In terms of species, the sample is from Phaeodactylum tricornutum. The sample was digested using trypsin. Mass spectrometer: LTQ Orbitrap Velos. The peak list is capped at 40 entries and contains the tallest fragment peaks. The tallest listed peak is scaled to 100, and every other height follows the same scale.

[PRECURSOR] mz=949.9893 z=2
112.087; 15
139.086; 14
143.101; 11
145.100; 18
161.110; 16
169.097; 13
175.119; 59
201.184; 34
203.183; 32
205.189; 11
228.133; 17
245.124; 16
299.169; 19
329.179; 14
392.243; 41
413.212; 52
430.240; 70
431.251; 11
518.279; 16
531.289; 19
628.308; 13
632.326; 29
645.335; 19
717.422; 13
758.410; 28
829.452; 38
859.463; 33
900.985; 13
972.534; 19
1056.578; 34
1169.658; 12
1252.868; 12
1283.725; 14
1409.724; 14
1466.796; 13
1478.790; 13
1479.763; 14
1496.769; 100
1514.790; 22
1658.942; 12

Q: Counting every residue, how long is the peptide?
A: Its length is 15 residues.

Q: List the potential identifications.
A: [+304.2054]-SGS[+79.9663]NINLAINTPASR (95%)

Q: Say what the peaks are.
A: y4 (430.24), y1 (175.12), y4-NH3 (413.21), b1 (392.24), y8 (829.45), y10 (1056.58), b6-H3PO4 (859.46), b4-H3PO4 (632.33), y7 (758.41), y6 (645.34), int NLA (299.17), b7-H3PO4 (972.53), y5 (531.29), int NI (228.13), b3-H3PO4 (518.28), y2-NH3 (245.12), imm(R-NH3) (112.09), int INT (329.18), y12 (1283.73), int PA (169.10), precursor-H3PO4++ (900.99), y6-NH3 (628.31), y11 (1169.66), b2-H2O (431.25)

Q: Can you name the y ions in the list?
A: y1, y4, y5, y6, y7, y8, y10, y11 and y12.

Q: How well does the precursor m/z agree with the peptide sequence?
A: theoretical_mz=949.9856; error=+3.9 ppm.

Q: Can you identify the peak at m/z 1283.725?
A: Peak at m/z 1283.725, assigned y12: the last 12 residues (NINLAINTPASR), charge 1+.

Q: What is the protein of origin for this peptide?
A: Phosphoribosyltransferase domain-containing protein (PTTT1_LOCUS8408, A0A8J9S089), residues 212 to 226.